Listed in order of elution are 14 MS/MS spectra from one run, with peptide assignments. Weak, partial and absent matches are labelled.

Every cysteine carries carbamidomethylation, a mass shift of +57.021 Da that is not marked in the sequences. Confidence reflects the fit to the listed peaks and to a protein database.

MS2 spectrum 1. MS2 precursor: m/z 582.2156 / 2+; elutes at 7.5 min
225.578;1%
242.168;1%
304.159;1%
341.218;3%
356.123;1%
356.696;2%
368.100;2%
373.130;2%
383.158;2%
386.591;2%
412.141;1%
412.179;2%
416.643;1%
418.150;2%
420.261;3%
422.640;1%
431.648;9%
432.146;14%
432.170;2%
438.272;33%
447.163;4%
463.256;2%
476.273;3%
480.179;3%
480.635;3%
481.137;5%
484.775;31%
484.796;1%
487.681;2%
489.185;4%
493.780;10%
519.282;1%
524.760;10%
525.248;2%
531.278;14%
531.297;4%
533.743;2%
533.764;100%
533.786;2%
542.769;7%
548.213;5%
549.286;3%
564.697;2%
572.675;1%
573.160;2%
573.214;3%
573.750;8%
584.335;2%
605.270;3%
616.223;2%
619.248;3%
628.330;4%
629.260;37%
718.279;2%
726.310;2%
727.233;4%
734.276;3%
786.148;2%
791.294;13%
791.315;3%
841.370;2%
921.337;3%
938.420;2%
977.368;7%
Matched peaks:
m/z 447.163: y3
m/z 548.213: y4
m/z 619.248: y5
m/z 734.276: y6
m/z 791.294: y7
m/z 977.368: y9
m/z 489.185: y9++
m/z 373.130: b4
m/z 616.223: b7
m/z 480.179: y9-H2O++
m/z 412.141: b5-H2O
m/z 573.214: prec-H2O++
Leading candidate: GEGEGDATY[Phospho]GK (confidence 85%)
Modified residues: phosphorylation on Y9
From protein: Green fluorescent protein (GFP, P42212)
Observed mass: 1162.417 Da

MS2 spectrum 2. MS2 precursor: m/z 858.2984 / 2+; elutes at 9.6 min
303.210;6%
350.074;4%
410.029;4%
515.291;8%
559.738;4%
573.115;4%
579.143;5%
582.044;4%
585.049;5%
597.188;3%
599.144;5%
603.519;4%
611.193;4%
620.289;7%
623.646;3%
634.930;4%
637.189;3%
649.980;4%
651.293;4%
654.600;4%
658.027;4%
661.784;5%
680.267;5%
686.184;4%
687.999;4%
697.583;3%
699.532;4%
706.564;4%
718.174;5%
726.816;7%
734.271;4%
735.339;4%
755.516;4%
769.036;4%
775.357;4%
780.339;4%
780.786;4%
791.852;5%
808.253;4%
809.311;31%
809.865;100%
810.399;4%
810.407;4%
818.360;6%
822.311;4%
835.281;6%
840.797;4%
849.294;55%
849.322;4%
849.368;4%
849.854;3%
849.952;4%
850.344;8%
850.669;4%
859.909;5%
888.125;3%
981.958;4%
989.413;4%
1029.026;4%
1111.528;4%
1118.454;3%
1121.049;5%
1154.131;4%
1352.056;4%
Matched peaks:
m/z 303.210: y2
m/z 515.291: y4
m/z 989.413: y8
m/z 1118.454: y9
m/z 680.267: y12-H3PO4++
m/z 809.311: prec-H3PO4++
m/z 849.294: prec-H2O++
Leading candidate: EES[Phospho]GDEDEDDPDKR (confidence 60%)
Observed mass: 1714.582 Da

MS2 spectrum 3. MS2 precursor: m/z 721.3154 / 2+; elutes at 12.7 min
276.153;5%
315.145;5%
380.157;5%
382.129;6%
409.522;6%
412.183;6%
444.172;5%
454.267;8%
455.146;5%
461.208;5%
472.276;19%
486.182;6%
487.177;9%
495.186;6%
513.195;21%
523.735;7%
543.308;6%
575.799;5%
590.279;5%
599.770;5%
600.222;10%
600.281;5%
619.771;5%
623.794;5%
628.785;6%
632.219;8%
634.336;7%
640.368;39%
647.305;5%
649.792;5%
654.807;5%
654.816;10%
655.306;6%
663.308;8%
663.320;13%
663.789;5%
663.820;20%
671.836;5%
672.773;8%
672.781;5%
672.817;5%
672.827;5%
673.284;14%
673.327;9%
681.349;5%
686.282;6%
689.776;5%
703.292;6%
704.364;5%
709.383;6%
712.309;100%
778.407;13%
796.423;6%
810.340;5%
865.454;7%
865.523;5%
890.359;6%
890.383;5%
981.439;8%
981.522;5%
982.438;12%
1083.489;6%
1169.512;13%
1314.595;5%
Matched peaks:
m/z 276.153: y2
m/z 472.276: y4
m/z 543.308: y5
m/z 640.368: y6
m/z 981.439: y9
m/z 1169.512: y11
m/z 628.785: y12++
m/z 461.208: b5
m/z 454.267: y4-H2O
m/z 709.383: y7-H3PO4
m/z 796.423: y8-H3PO4
m/z 619.771: y12-H2O++
m/z 444.172: b5-NH3
m/z 712.309: prec-H2O++
Leading candidate: QGSSTSSS[Phospho]PAPVEK (confidence 85%); QGSSTSS[Phospho]SPAPVEK (confidence 10%)
Modified residues: phosphorylation on S8
From protein: Protein MON2 homolog (MON2, Q7Z3U7)
Observed mass: 1440.616 Da

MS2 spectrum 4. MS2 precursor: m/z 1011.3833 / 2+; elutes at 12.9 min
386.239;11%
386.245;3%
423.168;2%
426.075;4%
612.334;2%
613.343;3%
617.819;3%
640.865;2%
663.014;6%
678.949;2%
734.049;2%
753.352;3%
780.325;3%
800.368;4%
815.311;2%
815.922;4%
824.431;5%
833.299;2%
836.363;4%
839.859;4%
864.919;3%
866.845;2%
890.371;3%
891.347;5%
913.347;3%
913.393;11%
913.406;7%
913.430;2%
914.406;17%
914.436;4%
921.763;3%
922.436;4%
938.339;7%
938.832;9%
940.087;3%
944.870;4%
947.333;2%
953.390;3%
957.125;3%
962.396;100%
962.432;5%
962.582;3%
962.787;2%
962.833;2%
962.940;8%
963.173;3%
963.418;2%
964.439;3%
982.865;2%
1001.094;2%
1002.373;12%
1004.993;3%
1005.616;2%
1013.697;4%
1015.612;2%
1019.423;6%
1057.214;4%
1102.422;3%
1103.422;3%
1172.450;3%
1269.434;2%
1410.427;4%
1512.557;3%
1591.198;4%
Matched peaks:
m/z 386.239: y4
m/z 612.334: y6
m/z 836.363: y8
m/z 1102.422: y10
m/z 1269.434: y11
m/z 1512.557: y13
m/z 423.168: b3
m/z 753.352: b6
m/z 1019.423: b8
m/z 1410.427: b11
m/z 938.339: b16++
m/z 962.396: prec-H3PO4++
m/z 1002.373: prec-H2O++
m/z 1103.422: y10 isotope
Leading candidate: RVS[Phospho]SSRS[Phospho]VS[Phospho]GS[Phospho]PEPAAK (confidence 30%); RVSS[Phospho]SRS[Phospho]VS[Phospho]GS[Phospho]PEPAAK (confidence 25%); RVS[Phospho]SS[Phospho]RSVS[Phospho]GS[Phospho]PEPAAK (confidence 15%); RVSS[Phospho]S[Phospho]RSVS[Phospho]GS[Phospho]PEPAAK (confidence 10%)
From protein: Serine/arginine repetitive matrix protein 1 (SRRM1, Q8IYB3)
Observed mass: 2020.752 Da

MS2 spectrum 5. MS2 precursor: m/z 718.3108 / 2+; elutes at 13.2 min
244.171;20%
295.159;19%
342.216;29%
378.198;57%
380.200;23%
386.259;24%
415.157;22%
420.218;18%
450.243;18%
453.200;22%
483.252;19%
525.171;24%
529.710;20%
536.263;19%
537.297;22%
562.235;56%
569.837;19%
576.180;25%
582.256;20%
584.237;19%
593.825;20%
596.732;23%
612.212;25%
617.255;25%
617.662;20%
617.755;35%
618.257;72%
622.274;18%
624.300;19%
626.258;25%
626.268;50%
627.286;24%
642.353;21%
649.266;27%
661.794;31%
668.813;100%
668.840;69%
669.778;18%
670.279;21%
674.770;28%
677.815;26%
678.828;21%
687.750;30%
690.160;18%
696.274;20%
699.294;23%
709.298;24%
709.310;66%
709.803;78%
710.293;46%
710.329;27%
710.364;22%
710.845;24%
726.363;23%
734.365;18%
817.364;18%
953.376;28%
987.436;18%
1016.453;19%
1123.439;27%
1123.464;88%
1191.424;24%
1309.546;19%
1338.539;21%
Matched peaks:
m/z 378.198: y4
m/z 536.263: y6
m/z 710.329: y8
m/z 953.376: y9
m/z 1123.464: y11
m/z 562.235: y11++
m/z 626.268: y12++
m/z 1338.539: y13
m/z 669.778: y13++
m/z 483.252: b5
m/z 617.255: y12-H2O++
m/z 617.755: y12-NH3++
m/z 709.298: prec-H2O++
m/z 709.803: prec-NH3++
m/z 670.279: y13++ isotope
Leading candidate: PSQGLY[Phospho]SSSASSGK (confidence 98%)
Modified residues: phosphorylation on Y6
From protein: E3 ubiquitin-protein ligase UBR5 (UBR5, O95071)
Observed mass: 1434.607 Da

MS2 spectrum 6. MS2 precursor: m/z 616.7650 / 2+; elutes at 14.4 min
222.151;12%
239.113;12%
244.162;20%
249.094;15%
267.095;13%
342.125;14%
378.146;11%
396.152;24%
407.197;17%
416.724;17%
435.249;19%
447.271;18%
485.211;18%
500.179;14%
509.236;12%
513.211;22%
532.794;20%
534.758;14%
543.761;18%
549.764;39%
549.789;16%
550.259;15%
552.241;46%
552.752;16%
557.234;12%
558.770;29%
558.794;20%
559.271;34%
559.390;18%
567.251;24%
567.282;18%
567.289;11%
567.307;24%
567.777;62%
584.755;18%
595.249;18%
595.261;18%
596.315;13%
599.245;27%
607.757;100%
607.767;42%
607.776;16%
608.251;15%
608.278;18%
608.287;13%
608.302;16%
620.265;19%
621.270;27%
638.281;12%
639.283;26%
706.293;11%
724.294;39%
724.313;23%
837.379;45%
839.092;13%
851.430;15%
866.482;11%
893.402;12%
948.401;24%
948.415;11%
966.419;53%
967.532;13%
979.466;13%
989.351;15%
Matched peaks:
m/z 244.162: y2
m/z 595.249: y5
m/z 724.294: y6
m/z 837.379: y7
m/z 966.419: y8
m/z 552.241: y9++
m/z 396.152: b3
m/z 509.236: b4
m/z 638.281: b5
m/z 989.351: b8
m/z 948.401: y8-H2O
m/z 249.094: b2-H2O
m/z 378.146: b3-H2O
m/z 620.265: b5-H2O
m/z 239.113: a2
m/z 567.777: prec-H3PO4++
m/z 607.757: prec-H2O++
m/z 608.251: prec-NH3++
Leading candidate: EHELEPSS[Phospho]PK (confidence 70%); EHELEPS[Phospho]SPK (confidence 30%)
From protein: PHD finger protein 6 (PHF6, Q8IWS0)
Observed mass: 1231.515 Da

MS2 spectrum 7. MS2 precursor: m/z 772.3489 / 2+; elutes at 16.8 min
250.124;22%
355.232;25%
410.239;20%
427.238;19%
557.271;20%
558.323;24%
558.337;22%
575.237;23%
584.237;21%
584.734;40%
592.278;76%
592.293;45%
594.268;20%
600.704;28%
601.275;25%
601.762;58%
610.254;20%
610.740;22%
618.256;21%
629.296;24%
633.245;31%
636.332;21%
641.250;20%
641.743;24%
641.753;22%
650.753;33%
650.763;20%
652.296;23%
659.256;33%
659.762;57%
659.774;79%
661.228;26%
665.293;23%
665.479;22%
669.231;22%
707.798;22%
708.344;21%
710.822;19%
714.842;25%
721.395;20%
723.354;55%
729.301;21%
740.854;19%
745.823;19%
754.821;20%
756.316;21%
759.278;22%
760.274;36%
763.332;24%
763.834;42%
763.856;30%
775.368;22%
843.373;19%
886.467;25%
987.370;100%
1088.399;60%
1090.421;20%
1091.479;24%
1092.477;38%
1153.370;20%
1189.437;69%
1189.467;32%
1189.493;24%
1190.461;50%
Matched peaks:
m/z 592.278: y5
m/z 759.278: y6
m/z 987.370: y8
m/z 1088.399: y9
m/z 1189.467: y10
m/z 659.256: y11++
m/z 355.232: b3
m/z 1091.479: y10-H3PO4
m/z 650.753: y11-NH3++
m/z 723.354: prec-H3PO4++
m/z 763.332: prec-H2O++
m/z 763.834: prec-NH3++
Leading candidate: LLQTTNNS[Phospho]PM[Oxidation]NSK (confidence 99%)
Modified residues: phosphorylation on S8 and oxidation on M10
From protein: GTP-binding protein 1 (GTPBP1, O00178)
Observed mass: 1542.683 Da

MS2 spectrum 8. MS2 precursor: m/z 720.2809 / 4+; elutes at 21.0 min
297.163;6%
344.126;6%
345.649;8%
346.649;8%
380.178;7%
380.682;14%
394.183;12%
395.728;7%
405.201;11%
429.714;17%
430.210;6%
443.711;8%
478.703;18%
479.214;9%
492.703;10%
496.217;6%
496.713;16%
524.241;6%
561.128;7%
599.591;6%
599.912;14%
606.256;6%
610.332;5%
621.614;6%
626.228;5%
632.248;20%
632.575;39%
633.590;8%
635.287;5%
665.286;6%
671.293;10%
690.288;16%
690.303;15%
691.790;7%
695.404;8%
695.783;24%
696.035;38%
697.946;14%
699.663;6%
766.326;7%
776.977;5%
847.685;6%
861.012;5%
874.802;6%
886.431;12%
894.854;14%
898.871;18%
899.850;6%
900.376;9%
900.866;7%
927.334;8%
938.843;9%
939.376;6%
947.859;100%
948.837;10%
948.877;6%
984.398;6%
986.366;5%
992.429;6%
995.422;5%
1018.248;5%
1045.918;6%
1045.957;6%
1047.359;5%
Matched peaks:
m/z 405.201: y3
m/z 635.287: y5
m/z 766.326: y6
m/z 992.429: y8
m/z 496.713: y8++
m/z 947.859: y15++
m/z 632.248: y15+++
m/z 1045.918: y17++
m/z 984.398: b8
m/z 492.703: b8++
m/z 898.871: y15-H3PO4++
m/z 938.843: y15-H2O++
m/z 690.303: b6-H3PO4
m/z 345.649: b6-H3PO4++
m/z 394.183: b7-H3PO4++
m/z 886.431: b8-H3PO4
m/z 443.711: b8-H3PO4++
m/z 894.854: b15-H3PO4++
m/z 695.783: prec-H3PO4++++
m/z 696.035: prec-H3PO4++++ isotope
Leading candidate: VTRS[Phospho]PS[Phospho]PVPQEEHS[Phospho]DPEMTEEEK (confidence 75%); VT[Phospho]RSPS[Phospho]PVPQEEHS[Phospho]DPEMTEEEK (confidence 10%)
From protein: Arginine/serine-rich protein PNISR (PNISR, Q8TF01)
Observed mass: 2877.094 Da

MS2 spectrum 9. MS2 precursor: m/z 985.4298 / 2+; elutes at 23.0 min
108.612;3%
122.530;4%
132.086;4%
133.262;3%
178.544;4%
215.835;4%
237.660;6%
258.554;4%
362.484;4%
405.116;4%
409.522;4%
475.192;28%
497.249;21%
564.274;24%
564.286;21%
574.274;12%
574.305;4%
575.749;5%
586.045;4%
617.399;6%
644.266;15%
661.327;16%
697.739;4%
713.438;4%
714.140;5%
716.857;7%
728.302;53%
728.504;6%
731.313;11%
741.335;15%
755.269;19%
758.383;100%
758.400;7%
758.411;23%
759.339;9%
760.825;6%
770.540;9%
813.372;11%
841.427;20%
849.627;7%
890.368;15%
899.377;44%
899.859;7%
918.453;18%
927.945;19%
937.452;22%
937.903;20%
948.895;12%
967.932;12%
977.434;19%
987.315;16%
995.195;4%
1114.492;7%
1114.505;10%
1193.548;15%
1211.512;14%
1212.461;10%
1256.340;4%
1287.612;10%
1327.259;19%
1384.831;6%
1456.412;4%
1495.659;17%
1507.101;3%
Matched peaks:
m/z 564.274: y4
m/z 661.327: y5
m/z 758.383: y6
m/z 1211.512: y10
m/z 1495.659: y13
m/z 475.192: b5
m/z 574.274: b6
m/z 759.339: b8
m/z 1212.461: b12
m/z 841.427: y7-H3PO4
m/z 741.335: b8-H2O
m/z 813.372: b9-NH3
m/z 1114.492: b12-H3PO4
Leading candidate: MSQGAVANANST[Phospho]PPPYER (confidence 25%); MSQGAVANANS[Phospho]TPPPYER (confidence 15%)
Observed mass: 1968.845 Da

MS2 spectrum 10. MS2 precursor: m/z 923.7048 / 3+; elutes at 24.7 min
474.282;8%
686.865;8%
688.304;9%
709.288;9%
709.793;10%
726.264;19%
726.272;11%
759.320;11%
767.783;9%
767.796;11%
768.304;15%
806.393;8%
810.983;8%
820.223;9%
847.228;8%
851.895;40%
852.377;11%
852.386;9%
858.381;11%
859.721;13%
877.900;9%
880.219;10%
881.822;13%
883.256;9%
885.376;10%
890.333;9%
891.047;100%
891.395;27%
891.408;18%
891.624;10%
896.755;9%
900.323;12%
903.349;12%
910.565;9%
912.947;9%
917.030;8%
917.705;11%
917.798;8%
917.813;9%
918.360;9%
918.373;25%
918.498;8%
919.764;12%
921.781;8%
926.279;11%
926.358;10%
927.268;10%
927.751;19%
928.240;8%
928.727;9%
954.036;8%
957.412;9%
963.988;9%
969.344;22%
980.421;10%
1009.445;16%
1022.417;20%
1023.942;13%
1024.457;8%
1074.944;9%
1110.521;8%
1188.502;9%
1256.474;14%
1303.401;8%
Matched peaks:
m/z 1009.445: y9
m/z 851.895: y15++
m/z 1022.417: y18++
m/z 1256.474: y21++
m/z 726.264: b5
m/z 900.323: b7
m/z 767.796: b12++
m/z 969.344: b8-H3PO4
m/z 980.421: b17-H3PO4++
m/z 891.047: prec-H3PO4+++
m/z 917.705: prec-H2O+++
m/z 768.304: b12++ isotope
Leading candidate: TRS[Phospho]WDSSS[Phospho]PVDRPEPEAAS[Phospho]PTTR (confidence 50%); TRS[Phospho]WDSSS[Phospho]PVDRPEPEAASPT[Phospho]TR (confidence 10%); TRS[Phospho]WDSSS[Phospho]PVDRPEPEAASPTT[Phospho]R (confidence 10%)
Observed mass: 2768.093 Da

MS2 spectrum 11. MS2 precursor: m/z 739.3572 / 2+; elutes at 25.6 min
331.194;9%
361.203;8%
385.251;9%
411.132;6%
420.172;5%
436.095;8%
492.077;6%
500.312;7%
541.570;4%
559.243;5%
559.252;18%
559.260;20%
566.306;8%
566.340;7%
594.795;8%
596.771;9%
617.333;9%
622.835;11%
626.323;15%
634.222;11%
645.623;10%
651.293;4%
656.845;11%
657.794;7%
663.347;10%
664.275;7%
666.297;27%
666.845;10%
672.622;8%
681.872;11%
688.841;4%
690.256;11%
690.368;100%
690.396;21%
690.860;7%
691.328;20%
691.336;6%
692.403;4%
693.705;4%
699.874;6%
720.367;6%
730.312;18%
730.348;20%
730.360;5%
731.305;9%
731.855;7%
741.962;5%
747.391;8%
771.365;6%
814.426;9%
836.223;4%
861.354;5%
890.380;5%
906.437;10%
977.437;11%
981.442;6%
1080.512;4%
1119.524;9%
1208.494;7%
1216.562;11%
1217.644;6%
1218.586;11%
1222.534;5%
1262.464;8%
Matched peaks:
m/z 361.203: y3
m/z 814.426: y7
m/z 981.442: y8
m/z 1080.512: y9
m/z 664.275: b6
m/z 890.380: b8
m/z 559.252: b10++
m/z 1216.562: b11
m/z 666.297: b12++
m/z 1218.586: y10-H2O
m/z 566.306: b6-H3PO4
m/z 663.347: b7-H3PO4
m/z 906.437: b9-H3PO4
m/z 657.794: b12-NH3++
m/z 690.368: prec-H3PO4++
m/z 730.348: prec-H2O++
Leading candidate: PGSRVS[Phospho]PENLVDK (confidence 70%); PGS[Phospho]RVSPENLVDK (confidence 25%)
From protein: Nuclear receptor corepressor 1 (NCOR1, O75376)
Observed mass: 1476.700 Da

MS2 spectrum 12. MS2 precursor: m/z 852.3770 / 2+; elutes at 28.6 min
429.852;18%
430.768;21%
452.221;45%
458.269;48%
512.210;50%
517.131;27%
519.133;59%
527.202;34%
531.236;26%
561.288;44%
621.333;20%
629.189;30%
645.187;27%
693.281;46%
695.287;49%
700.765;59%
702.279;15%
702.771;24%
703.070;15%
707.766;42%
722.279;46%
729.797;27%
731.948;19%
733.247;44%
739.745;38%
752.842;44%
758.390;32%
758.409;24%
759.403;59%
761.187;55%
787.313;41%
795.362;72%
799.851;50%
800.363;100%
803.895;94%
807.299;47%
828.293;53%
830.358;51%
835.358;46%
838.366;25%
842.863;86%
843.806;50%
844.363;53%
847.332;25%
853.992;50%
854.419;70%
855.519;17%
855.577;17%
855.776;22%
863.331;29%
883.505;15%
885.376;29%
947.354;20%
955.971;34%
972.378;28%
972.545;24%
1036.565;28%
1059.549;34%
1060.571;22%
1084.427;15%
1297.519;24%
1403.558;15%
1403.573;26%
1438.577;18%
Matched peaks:
m/z 458.269: y4
m/z 621.333: y5
m/z 758.390: y6
m/z 1059.549: y9
m/z 517.131: b4
m/z 645.187: b5
m/z 799.851: b13++
m/z 693.281: b11-NH3++
Leading candidate: DSAY[Phospho]QSITHYRPVS (confidence 60%); DS[Phospho]AYQSITHYRPVS (confidence 25%)
From protein: Emerin (EMD, P50402)
Observed mass: 1702.739 Da

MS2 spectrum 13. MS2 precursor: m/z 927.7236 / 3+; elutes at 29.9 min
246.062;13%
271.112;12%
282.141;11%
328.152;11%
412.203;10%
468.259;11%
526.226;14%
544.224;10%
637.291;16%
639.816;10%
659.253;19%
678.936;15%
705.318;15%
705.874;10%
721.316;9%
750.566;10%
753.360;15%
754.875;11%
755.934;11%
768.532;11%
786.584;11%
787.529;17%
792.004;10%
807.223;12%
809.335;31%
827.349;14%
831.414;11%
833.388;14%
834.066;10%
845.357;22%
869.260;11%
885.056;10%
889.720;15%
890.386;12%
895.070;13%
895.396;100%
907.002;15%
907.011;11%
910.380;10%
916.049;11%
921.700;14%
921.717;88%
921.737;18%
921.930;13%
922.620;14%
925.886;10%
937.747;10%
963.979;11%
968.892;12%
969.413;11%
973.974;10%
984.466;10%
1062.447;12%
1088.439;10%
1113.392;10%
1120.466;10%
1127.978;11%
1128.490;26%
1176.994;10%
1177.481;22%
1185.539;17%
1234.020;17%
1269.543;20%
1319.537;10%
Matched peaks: no assignments
Leading candidate: no peptide assigned
Observed mass: 2780.149 Da

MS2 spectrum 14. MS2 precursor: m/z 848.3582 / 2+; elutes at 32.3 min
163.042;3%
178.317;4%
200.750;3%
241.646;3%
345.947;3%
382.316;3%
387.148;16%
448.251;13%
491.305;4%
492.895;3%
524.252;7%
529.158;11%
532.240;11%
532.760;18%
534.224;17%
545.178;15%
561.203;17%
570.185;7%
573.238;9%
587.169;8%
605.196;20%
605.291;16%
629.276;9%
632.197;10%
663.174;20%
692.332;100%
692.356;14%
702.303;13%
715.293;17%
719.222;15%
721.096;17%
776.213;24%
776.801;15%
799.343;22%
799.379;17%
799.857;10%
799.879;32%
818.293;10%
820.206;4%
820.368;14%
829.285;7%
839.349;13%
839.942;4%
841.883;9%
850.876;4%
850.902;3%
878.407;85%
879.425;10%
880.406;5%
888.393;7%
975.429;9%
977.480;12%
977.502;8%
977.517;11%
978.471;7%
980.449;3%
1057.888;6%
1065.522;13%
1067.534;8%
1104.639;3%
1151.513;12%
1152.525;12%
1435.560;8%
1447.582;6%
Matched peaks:
m/z 605.291: y5
m/z 692.332: y6
m/z 878.407: y7
m/z 977.480: y8
m/z 532.760: y9++
m/z 1447.582: y12
m/z 632.197: b5
m/z 719.222: b6
m/z 818.293: b7
m/z 524.252: y9-NH3++
m/z 715.293: y12-H2O++
m/z 534.224: b5-H3PO4
m/z 839.349: prec-H2O++
Leading candidate: TFSES[Phospho]SVWSQQSSR (confidence 35%); TFS[Phospho]ESSVWSQQSSR (confidence 10%)
Observed mass: 1694.702 Da

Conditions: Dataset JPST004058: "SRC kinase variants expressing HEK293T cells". Taxonomy: Homo sapiens. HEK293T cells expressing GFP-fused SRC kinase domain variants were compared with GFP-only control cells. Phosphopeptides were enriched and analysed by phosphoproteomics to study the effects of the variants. Sample details: strain: HEK293T; material: cell lysate; extract: TiO2 phosphopeptide enrichment. Digestion of the proteins employed trypsin.